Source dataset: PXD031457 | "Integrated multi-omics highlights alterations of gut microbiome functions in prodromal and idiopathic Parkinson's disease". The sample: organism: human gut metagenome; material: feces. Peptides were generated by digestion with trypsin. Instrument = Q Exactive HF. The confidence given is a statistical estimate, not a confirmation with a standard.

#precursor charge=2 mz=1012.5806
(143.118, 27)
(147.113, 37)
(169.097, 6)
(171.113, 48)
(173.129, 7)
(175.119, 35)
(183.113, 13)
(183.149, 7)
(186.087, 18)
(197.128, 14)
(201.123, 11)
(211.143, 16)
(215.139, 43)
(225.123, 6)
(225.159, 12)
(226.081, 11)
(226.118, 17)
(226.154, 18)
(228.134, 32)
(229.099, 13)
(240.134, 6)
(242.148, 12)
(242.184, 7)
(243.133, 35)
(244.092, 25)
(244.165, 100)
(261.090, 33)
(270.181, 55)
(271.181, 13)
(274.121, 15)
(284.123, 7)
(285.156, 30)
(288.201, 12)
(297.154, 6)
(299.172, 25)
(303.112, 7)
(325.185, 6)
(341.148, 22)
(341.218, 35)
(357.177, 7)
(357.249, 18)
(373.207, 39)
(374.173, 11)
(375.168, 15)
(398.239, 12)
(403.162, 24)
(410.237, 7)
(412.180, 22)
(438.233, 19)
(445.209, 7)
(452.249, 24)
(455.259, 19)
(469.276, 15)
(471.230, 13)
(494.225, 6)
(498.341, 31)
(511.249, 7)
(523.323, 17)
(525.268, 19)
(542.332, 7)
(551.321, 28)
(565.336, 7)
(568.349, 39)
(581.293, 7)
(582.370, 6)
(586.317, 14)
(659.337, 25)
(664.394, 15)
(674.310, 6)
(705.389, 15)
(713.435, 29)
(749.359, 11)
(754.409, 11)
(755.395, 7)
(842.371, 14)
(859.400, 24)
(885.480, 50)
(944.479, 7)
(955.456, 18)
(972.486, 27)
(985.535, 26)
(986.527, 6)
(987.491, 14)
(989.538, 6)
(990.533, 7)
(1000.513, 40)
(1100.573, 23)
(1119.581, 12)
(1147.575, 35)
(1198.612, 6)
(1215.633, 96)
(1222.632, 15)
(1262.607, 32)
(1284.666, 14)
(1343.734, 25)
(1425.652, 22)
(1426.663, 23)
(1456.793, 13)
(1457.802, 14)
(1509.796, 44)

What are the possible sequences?
AVVANLLKPEGLNYGQLPK
P(correct): 99%

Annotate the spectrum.
147.113 = y(1), 244.165 = y(2), 357.249 = y(3), 542.332 = y(5), 705.389 = y(6), 989.538 = y(9), 1215.633 = y(11), 1343.734 = y(12), 171.113 = b(2), 270.181 = b(3), 341.218 = b(4), 455.259 = b(5), 568.349 = b(6), 226.154 = y(2)-H2O, 1100.573 = y(10)-H2O, 1198.612 = y(11)-NH3, 438.233 = b(5)-NH3, 551.321 = b(6)-NH3, 664.394 = b(7)-NH3, 143.118 = a(2), 242.184 = a(3), 284.123 = internal PEG, 285.156 = internal VAN, 299.172 = internal ANL, 398.239 = internal VANL, 511.249 = internal PEGLN, 674.310 = internal PEGLNY, 990.533 = y(9)+i